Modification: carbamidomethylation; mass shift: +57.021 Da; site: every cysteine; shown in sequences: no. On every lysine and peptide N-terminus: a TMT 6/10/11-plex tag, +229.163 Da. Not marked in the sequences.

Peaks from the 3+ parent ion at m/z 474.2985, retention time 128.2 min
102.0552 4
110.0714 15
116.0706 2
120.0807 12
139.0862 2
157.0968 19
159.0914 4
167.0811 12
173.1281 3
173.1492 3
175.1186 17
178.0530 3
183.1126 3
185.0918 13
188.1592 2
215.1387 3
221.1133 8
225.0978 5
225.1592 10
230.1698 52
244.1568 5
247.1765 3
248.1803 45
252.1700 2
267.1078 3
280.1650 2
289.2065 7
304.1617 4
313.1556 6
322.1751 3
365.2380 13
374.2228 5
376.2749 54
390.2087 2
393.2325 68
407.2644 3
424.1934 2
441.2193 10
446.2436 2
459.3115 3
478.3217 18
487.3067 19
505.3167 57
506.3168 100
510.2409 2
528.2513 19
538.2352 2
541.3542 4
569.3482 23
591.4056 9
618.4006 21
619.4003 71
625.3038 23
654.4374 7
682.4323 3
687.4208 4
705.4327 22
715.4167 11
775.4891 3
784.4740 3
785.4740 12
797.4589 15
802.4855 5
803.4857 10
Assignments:
102.0552 → immonium E
157.0968 → int. PS-CO
167.0811 → int. PS-H2O
185.0918 → int. PS
230.1698 → cleaved tag
244.1568 → y2-H2O++
365.2380 → a1
376.2749 → y1
393.2325 → b1
478.3217 → a2
487.3067 → y2-H2O
505.3167 → y2
506.3168 → b2
591.4056 → a3
618.4006 → y3
619.4003 → b3
687.4208 → y4-H2O
705.4327 → y4
775.4891 → a5
784.4740 → y5-H2O
785.4740 → b5-H2O
802.4855 → y5
803.4857 → b5
Plausible peptides: {"YLLPSLEK": "99%"}
Modified residues: only the fixed ones; Formula: C62[13C]8H115N11[15N]2O17; Cleavages seen: 7 of 7; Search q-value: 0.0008; Protein: Caspase activity and apoptosis inhibitor 1 (Caap1, Q8VDY9); Position in protein: 85-92; Protein's organism: Mus musculus; Observed mass: 1419.874 Da

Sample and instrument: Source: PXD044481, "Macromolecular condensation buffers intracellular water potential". The sample was obtained from Mus musculus. Peptides were generated by digestion with trypsin. Fragmentation: HCD; instrument: Q Exactive.